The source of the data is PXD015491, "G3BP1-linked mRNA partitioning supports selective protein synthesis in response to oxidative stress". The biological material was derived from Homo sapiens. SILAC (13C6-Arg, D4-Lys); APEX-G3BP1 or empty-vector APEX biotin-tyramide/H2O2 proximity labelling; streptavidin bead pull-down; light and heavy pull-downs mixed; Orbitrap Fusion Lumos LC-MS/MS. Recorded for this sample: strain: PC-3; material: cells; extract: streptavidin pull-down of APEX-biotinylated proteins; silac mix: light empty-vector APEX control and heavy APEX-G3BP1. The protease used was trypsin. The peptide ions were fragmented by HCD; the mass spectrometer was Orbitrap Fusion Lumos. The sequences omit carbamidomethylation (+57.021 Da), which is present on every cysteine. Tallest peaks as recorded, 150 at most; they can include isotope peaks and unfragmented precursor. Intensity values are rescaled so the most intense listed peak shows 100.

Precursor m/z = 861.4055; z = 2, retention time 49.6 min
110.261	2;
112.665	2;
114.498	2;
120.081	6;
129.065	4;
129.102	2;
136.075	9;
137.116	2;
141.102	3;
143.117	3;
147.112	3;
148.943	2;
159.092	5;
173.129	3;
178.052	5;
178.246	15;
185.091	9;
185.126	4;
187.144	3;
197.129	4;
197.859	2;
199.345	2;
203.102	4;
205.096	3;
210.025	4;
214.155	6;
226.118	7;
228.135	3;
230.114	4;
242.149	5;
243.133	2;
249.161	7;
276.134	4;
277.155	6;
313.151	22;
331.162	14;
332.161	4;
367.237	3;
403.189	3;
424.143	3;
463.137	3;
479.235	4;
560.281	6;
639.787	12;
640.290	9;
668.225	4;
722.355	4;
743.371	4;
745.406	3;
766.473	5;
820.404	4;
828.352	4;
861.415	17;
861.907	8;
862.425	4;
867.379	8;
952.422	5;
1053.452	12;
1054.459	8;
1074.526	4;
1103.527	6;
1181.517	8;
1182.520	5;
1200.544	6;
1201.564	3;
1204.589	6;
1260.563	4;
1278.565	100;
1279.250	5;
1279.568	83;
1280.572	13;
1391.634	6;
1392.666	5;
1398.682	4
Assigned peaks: [(185.126, "y1"), (479.235, "y3"), (867.379, "y6"), (1053.452, "y7"), (1181.517, "y8"), (1278.565, "y9"), (639.787, "y9^2+"), (1391.634, "y10"), (203.102, "b2"), (331.162, "b3"), (1260.563, "y9-H2O"), (185.091, "b2-H2O"), (313.151, "b3-H2O"), (214.155, "int. QI-CO"), (226.118, "int. PQ"), (230.114, "int. TQ"), (242.149, "int. QI"), (136.075, "immonium Y"), (159.092, "immonium W"), (640.290, "y9^2+ isotope"), (1054.459, "y7 isotope"), (1182.520, "y8 isotope"), (1279.568, "y9 isotope"), (1280.572, "y9 2nd isotope")]
Top candidate: TTQIPQWCVEYMR[Label:13C(6)15N(4)]
Conf.: 0.99
Close rivals: none close
Mods: a heavy SILAC label on R13
Elemental formula: C69[13C]6H114N16[15N]4O22S2
Error: +1.4 ppm
Explained intensity: 63%
Bond coverage: 8 of 12
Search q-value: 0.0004
Protein match: ATP-dependent RNA helicase DHX15 (DHX15, O43143)
Residues whose order the peaks leave open: C8-E10, Y11-M12